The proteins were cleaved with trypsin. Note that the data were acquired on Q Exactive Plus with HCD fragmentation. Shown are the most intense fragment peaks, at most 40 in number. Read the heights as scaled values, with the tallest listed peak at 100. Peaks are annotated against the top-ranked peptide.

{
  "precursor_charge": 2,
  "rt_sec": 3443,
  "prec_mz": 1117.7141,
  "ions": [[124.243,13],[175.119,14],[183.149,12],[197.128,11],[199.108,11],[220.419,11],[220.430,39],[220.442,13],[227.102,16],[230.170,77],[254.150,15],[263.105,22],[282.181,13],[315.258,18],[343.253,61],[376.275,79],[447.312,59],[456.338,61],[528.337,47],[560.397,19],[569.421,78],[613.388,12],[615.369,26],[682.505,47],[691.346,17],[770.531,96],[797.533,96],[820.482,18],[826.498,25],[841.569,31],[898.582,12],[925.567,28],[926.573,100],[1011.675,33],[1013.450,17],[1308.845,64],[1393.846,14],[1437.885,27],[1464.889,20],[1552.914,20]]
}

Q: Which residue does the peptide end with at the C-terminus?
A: Lysine [K].

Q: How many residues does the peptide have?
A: 17 residues in total.

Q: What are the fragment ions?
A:
376.275,y(1) +K[+229.1629]
447.312,y(2) +A
560.397,y(3) +I
770.531,y(5) +PL
841.569,y(6) +A
1011.675,y(8) +GL
1308.845,y(11) +PSL
1437.885,y(12) +E
1552.914,y(13) +D
343.253,b(1) +[+229.1629]-L
456.338,b(2) +L
569.421,b(3) +L
682.505,b(4) +L
797.533,b(5) +D
926.573,b(6) +E
1393.846,b(11)
1464.889,b(12) +A
315.258,a(1)
898.582,a(6)
199.108,EP-CO internal
227.102,EP internal
282.181,LAP internal
230.170,cleaved tag

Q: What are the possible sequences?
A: [+229.1629]-LLLLDEPSLGLAPLIAK[+229.1629] - firm

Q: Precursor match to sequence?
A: By calculation the m/z is 1117.7106, which means an error of +3.1 ppm.

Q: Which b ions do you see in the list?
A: b1, b2, b3, b4, b5, b6, b11 and b12.

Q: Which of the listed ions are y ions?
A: y1, y2, y3, y5, y6, y8, y11, y12 and y13.

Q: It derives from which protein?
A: ABC transporter ATP-binding protein (E8L03_13500, A0ABX6NH04), residues 165 to 181; the same sequence is also encoded elsewhere (other genes: 1).